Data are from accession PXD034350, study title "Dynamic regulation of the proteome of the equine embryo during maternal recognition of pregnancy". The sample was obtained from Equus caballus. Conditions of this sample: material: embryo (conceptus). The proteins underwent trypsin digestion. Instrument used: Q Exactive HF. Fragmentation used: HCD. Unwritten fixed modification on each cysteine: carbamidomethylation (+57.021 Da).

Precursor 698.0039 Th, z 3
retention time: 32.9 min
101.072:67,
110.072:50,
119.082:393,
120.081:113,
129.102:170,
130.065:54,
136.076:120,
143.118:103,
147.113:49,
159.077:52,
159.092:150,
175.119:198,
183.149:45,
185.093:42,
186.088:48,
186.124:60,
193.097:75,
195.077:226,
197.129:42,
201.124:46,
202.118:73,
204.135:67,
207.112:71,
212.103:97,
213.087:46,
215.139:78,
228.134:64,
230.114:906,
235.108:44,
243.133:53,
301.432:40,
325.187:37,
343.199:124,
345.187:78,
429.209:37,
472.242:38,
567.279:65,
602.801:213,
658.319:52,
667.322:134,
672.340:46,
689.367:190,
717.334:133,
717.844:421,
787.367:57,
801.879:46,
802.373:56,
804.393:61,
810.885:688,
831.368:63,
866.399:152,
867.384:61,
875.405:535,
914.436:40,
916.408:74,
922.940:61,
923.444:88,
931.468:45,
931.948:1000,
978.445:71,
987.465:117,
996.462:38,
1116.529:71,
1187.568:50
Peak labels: y1 +R = 175.119, y5 = 689.367, y5²⁺ = 345.187, y6 +D = 804.393, y9²⁺ +SLE = 567.279, y10²⁺ +A = 602.801, y11²⁺ +E = 667.322, y12²⁺ +T = 717.844, y13²⁺ +W = 810.885, y14²⁺ +E = 875.405, y15²⁺ +L = 931.948, b2 +TQ = 230.114, b3 +L = 343.199, b4 +E = 472.242, b5 +W = 658.319, y5-NH3 = 672.340, y6-NH3 = 787.367, y7-NH3 = 916.408, y9-NH3 = 1116.529, y10-NH3 = 1187.568, y13-H2O²⁺ = 801.879, y13-NH3²⁺ = 802.373, y14-H2O²⁺ = 866.399, y15-H2O²⁺ = 922.940, y16-NH3²⁺ = 987.465, b2-H2O = 212.103, b2-NH3 = 213.087, b3-H2O = 325.187, a2 = 202.118, int(AS) = 159.077, int(SL) = 201.124, int(LE-CO) = 215.139, int(LE) = 243.133, imm(Q) = 101.072, imm(W) = 159.092, y15-H2O²⁺ iso1 = 923.444
Possible peptides:
  TQLEWTEASLEDEQTRR	99%
Molecular formula: C87H138N26O34
Calculated monoisotopic mass: 2090.9869 Da
Intensity explained: 72%
Bond coverage: 10 of 16
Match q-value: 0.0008
From protein: Ribosome-binding protein 1 (RRBP1, F7D6P8)
Location: 1313-1329
Organism: Equus caballus
Measured neutral mass: 2090.990 Da